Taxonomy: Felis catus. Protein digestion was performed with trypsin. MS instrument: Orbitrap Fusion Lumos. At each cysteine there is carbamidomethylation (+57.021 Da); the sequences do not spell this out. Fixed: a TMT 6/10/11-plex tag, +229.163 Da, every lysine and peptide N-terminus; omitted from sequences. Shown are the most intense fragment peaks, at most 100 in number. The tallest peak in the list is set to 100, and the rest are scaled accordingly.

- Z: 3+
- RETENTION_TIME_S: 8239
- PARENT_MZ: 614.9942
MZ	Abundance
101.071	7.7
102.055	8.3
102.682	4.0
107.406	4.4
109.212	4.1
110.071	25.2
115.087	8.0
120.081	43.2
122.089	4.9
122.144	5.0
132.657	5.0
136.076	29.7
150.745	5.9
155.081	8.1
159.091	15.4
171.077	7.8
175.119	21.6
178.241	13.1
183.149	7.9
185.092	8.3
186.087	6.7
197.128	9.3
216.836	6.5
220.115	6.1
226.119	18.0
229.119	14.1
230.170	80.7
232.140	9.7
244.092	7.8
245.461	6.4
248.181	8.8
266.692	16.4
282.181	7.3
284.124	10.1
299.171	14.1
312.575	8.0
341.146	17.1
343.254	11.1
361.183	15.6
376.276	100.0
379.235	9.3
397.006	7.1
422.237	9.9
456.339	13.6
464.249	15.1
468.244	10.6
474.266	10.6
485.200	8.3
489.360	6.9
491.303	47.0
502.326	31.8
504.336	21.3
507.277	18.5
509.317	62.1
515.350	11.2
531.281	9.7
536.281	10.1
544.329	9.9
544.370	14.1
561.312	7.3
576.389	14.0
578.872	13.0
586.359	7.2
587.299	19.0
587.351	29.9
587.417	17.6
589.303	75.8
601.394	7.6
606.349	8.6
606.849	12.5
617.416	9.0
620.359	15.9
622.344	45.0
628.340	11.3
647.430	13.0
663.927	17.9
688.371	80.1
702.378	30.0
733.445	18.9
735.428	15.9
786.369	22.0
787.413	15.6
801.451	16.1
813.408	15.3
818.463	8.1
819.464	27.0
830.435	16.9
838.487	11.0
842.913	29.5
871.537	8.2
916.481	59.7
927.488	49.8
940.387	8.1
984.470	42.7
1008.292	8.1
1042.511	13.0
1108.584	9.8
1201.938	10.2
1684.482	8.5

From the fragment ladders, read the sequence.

The neutral mass is 1841.961 Da for the 3+ precursor at m/z 614.9942.

From the C-terminus, the y series, with water plus one proton (19.018) as its origin:
y1 175.119: +156.101 = R
y2 232.140: +57.021 = G
y3 361.183: +129.043 = E
y4 474.266: +113.083 = L/I
y5 587.351: +113.085 = L/I
y6 702.378: +115.027 = D
y7 830.435: +128.057 = Q
y8 927.488: +97.053 = P
y9 1042.511: +115.023 = D
From the last y ion up to MH+: 800.46 = unidentified residues

The b-ion series, read from the N-terminus, with a start of 1.007 (one proton):
b? 589.303: +588.296 = unidentified residues
b? 688.371: +99.068 = V
b? 801.451: +113.080 = L/I
b? 916.481: +115.030 = D

These steps get as far as <588.296>VLDPQDLLEGR, leaving the gaps open. I and L are not distinguished.

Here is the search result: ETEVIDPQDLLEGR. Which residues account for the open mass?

588.296: (tmt)-ETE, 588.296 by calculation
The peptide's calculated mass is 1841.957 Da.

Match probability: 0.99
Interpreted peaks: 230.17 -> cleaved tag, 688.37 -> b4, 589.30 -> b3, 916.48 -> b6, 927.49 -> y8, 702.38 -> y6, 587.35 -> y5, 175.12 -> y1, 341.15 -> internal DPQ, 830.44 -> y7, 801.45 -> b5, 361.18 -> y3, 813.41 -> y7-17, 464.25 -> y8^2, 1042.51 -> y9, 474.27 -> y4, 232.14 -> y2, 102.06 -> immonium E, 101.07 -> immonium Q, 561.31 -> a3